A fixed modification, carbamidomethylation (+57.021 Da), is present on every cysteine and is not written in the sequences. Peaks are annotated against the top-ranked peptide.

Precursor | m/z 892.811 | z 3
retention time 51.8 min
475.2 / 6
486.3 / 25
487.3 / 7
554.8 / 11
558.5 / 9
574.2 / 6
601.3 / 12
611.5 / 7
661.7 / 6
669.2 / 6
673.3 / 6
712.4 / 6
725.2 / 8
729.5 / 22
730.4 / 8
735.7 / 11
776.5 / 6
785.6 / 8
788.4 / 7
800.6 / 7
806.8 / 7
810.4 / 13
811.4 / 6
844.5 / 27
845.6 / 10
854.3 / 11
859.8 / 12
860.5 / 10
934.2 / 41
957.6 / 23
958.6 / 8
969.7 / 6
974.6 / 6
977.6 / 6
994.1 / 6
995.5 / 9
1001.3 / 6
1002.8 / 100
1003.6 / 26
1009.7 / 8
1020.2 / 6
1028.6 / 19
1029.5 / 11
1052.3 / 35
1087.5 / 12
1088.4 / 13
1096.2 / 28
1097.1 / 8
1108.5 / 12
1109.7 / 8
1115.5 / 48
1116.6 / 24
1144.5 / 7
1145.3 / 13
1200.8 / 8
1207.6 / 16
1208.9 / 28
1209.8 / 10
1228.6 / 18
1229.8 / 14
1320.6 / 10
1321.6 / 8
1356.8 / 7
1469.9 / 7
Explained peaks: y4 at 486.3, y5 at 601.3, y6 at 729.5, y7 at 844.5, y8 at 957.6, y9 at 1028.6, y10 at 1115.5, y10++ at 558.5, y11 at 1228.6, y12 at 1356.8, y13 at 1469.9, y13++ at 735.7, y17++ at 934.2, y18++ at 1002.8, y19++ at 1052.3, b5 at 574.2, b6 at 673.3, b7 at 810.4, b9 at 995.5, b10 at 1108.5, b10++ at 554.8, b11 at 1207.6, b12 at 1320.6, b16++ at 860.5, b18++ at 974.6, b20++ at 1096.2, y6-NH3 at 712.4, a4 at 475.2, y4 isotope at 487.3, y6 isotope at 730.4, b7 isotope at 811.4, y7 isotope at 845.6, y8 isotope at 958.6, y9 isotope at 1029.5, b10 isotope at 1109.7, y10 isotope at 1116.6, y11 isotope at 1229.8, b12 isotope at 1321.6
Possible peptides:
1. VCENAVHGQLVLQISAIDKDITPR (prob. 0.99)
PTMs: only the fixed ones
Elemental formula: C115H194N34O37S
Explained intensity: 72%
Backbone bonds with an ion: 15 of 23
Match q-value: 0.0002
Protein: Cadherin-5 (CDH5, P33151)
Position in protein: 487-510
Taxon: Homo sapiens
Neutral mass: 2675.411 Da

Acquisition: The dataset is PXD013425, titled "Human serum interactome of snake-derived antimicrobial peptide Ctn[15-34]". Source species: Homo sapiens. The proteins were cleaved with trypsin. The peptide ions were fragmented by CID; the mass spectrometer was LTQ Orbitrap Velos. Fragment m/z values are accurate only to about 0.5.